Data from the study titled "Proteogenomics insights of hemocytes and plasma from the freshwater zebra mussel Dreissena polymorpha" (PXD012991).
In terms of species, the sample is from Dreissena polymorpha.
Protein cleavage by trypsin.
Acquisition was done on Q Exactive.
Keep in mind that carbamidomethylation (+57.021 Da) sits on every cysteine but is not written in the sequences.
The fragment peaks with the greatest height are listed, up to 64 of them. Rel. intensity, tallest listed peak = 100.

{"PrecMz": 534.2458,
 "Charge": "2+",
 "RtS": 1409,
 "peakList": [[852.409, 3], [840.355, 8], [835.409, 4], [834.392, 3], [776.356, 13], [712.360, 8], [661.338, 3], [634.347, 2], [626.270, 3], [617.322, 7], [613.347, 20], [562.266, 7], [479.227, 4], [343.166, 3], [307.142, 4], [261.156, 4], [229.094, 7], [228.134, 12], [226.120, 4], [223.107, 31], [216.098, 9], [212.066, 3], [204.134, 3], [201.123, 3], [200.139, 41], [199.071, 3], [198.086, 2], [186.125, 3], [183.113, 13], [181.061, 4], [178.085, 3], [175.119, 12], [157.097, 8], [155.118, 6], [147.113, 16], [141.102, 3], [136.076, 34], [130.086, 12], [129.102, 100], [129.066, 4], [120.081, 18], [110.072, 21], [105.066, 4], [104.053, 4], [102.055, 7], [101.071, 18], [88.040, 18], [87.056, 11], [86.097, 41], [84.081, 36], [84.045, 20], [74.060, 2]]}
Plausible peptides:
#1 NLDVM(ox)AM(ox)NK | confident
Modifications: oxidation on M5 and oxidation on M7
Elemental formula: C42H74N12O16S2
Calculated monoisotopic mass: 1066.4787 Da
Bond coverage: 6 of 8
Source protein: Beta-hexosaminidase (DPMN_038219, A0A9D4MGN2)
Taxon: Dreissena polymorpha
Marked peaks:
- y1, 147.113
- y2, 261.156
- y4, 479.227
- y5, 626.270
- y7, 840.355
- b2, 228.134
- b3, 343.166
- y1-H2O, 129.102
- y1-NH3, 130.086
- y5-CH4SO, 562.266
- y7-CH4SO, 776.356
- a1, 87.056
- a2, 200.139
- immonium K-NH3, 84.081
- immonium L/I, 86.097
- immonium D, 88.040
- immonium M, 104.053